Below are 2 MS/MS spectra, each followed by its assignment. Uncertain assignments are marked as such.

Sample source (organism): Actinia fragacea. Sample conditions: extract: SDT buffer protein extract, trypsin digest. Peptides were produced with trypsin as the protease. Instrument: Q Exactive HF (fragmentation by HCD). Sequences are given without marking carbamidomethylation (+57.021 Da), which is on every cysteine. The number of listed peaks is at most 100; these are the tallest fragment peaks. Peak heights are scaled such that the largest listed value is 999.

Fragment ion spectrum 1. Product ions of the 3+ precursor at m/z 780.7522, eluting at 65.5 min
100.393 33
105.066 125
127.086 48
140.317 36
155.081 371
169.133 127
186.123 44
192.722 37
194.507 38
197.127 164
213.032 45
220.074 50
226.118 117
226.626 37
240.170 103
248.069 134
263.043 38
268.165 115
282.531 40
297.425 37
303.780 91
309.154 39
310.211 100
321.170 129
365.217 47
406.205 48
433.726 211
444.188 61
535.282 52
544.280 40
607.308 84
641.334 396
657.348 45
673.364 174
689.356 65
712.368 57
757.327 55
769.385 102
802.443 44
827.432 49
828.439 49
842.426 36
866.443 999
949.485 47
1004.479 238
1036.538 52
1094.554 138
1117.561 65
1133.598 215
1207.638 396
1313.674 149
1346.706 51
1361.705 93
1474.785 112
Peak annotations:
| m/z | ion |
|---|---|
| 866.443 | y10 |
| 641.334 | y7 |
| 1207.638 | b14 |
| 155.081 | b2 |
| 1133.598 | y13 |
| 433.726 | y10++ |
| 673.364 | b8 |
| 1094.554 | b13 |
| 321.170 | y7++ |
| 226.118 | int PGA |
| 268.165 | int PGL |
| 1474.785 | b17 |
| 769.385 | y9 |
| 1361.705 | b16 |
| 712.368 | y8 |
| 1036.538 | y12 |
| 535.282 | int PGPP(+15.99)GL |
| 828.439 | b10 isotope |
| 827.432 | b10 |
| 127.086 | a2 |
| 406.205 | b5 |
| 365.217 | int PPGL |
| 544.280 | y6 |
| 309.154 | b4 |
Suggested sequence: GPPGPPGLPGPP(+15.99)GLPGLPGAPAGPSGR
Reliability: weak, 60%
Also possible: GPPGPPGLP(+15.99)GPPGLPGLPGAPAGPSGR [very weak, 5%]

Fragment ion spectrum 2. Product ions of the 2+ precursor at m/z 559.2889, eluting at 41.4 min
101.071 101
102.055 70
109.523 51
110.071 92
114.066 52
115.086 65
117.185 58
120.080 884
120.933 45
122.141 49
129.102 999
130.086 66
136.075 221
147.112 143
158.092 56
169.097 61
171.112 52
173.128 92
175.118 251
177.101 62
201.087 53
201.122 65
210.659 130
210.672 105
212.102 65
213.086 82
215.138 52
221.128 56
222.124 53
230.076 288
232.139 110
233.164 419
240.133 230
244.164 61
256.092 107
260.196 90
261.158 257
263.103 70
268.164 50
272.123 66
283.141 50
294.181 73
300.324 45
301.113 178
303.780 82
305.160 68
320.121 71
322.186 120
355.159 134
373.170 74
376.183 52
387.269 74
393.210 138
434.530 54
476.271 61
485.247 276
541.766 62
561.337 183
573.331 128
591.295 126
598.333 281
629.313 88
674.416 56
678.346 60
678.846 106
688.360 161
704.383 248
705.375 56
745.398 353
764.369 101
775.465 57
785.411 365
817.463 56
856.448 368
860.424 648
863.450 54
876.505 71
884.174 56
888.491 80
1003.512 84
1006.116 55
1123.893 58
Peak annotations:
| m/z | ion |
|---|---|
| 129.102 | y1-H2O |
| 230.076 | b2 |
| 704.383 | y6 |
| 301.113 | b3 |
| 147.112 | y1 |
| 591.295 | y5 |
| 260.196 | y2 |
| 102.055 | imm. E |
| 130.086 | y1-NH3 |
| 476.271 | y4 |
| 817.463 | y7 |
Suggested sequence: DNALLDSEIK
Reliability: strong, 90%
Elemental formula: C47H80N12O19
From protein: Major antigen-like (LOC116302483, A0A6P8IMP2)